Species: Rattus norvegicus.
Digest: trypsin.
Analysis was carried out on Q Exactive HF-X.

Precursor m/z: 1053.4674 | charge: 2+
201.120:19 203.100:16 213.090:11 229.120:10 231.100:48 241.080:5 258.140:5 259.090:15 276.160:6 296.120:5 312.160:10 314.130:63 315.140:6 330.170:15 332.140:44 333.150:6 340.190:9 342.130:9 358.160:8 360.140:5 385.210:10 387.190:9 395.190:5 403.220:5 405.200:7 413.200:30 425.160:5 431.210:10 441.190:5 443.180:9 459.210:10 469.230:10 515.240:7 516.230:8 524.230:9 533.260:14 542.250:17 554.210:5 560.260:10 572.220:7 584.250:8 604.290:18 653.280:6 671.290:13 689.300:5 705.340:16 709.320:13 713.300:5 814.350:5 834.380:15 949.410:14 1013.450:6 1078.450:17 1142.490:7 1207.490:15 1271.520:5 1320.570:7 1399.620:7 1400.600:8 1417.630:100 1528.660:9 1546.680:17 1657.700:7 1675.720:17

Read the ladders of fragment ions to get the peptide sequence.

In neutral form, the 2+ precursor at m/z 1053.4674 has a mass of 2104.920 Da.

With water plus a proton (19.018) as the starting point, the y ladder from the C-terminus reads:
y2 276.160: +257.142 = a gap that may be E + K, or R + T (this step gives no order)
y3 405.200: +129.040 = E
y4 533.260: +128.060 = Q
y5 604.290: +71.030 = A
y6 705.340: +101.050 = T
y7 834.380: +129.040 = E
y8 949.410: +115.030 = D
y9 1078.450: +129.040 = E
y10 1207.490: +129.040 = E
y11 1320.570: +113.080 = L/I
y12 1417.630: +97.060 = P
y13 1546.680: +129.050 = E
y14 1675.720: +129.040 = E
Delta (MH+ - last y): 430.21 = an unread stretch

b-ion series, N-terminus onward, starting at 1.007 (a proton):
b2 231.100: +230.093 = a gap that may be E + T, or M + V (this step gives no order)
b3 332.140: +101.040 = T
b4 431.210: +99.070 = V
b5 560.260: +129.050 = E
b6 689.300: +129.040 = E

Partial sequence: {230.093}TVEEPLEEDETAQE{257.142}. Read L as L or I.

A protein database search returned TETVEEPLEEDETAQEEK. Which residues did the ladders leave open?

Gap 230.093 -> TE (230.090)
Gap 257.142 -> EK (257.138)
The whole peptide comes to 2104.917 Da, against 2104.920 measured.

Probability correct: 99%
Annotation: 1417.630 y12, 314.130 b3-H2O, 231.100 b2, 332.140 b3, 413.200 b4-H2O, 604.290 y5, 1675.720 y14, 542.250 b5-H2O, 1078.450 y9, 1546.680 y13, 705.340 y6, 203.100 a2, 259.090 int. EE, 1207.490 y10, 834.380 y7, 533.260 y4, 949.410 y8, 709.320 y12++, 671.290 b6-H2O, 213.090 b2-H2O, 459.210 int. ETVE, 229.120 int. VE, 560.260 b5, 469.230 int. EEPL, 431.210 b4, 1528.660 y13-H2O, 387.190 y3-H2O, 516.230 y4-NH3, 1400.600 y12-NH3, 358.160 int. VEE, 405.200 y3, 1320.570 y11, 1657.700 y14-H2O, 1399.620 y12-H2O, 515.240 y4-H2O, 276.160 y2, 713.300 int. PLEEDE, 689.300 b6, 241.080 int. EE-H2O, 403.220 a4, 258.140 y2-H2O